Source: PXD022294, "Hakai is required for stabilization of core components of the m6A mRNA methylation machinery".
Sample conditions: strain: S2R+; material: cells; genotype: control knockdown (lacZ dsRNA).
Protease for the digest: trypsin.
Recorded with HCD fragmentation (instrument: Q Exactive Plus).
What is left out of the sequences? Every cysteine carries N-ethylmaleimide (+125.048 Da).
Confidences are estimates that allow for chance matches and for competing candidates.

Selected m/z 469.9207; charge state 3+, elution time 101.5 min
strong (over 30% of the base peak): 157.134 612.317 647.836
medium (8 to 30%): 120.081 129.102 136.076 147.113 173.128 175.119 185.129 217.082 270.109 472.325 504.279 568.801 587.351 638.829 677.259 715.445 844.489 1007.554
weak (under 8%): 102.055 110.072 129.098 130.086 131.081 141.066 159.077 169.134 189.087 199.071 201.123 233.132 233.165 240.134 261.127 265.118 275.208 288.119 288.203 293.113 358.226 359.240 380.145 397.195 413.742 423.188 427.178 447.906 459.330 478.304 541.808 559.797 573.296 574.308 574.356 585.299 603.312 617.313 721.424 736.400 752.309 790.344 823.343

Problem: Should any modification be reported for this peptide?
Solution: None.

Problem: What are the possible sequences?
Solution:
1) IASEYEKDLALR | very high, 99%

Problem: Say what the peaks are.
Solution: 102.06 imm. E; 131.08 int AS-CO; 136.08 imm. Y; 141.07 int AS-H2O; 157.13 a2; 159.08 int AS; 175.12 y1; 185.13 b2; 189.09 int SE-CO; 199.07 int SE-H2O; 217.08 int SE; 265.12 int EY-CO; 270.11 int ASE-H2O; 288.12 int ASE; 288.20 y2; 293.11 int EY; 358.23 y6 2+; 359.24 y3; 380.15 int SEY; 413.74 y7-H2O 2+; 472.33 y4; 504.28 y8 2+; 559.80 y9-H2O 2+; 568.80 y9 2+; 587.35 y5; 603.31 y10-H2O 2+; 612.32 y10 2+; 638.83 y11-H2O 2+; 647.84 y11 2+; 715.45 y6; 844.49 y7; 1007.55 y8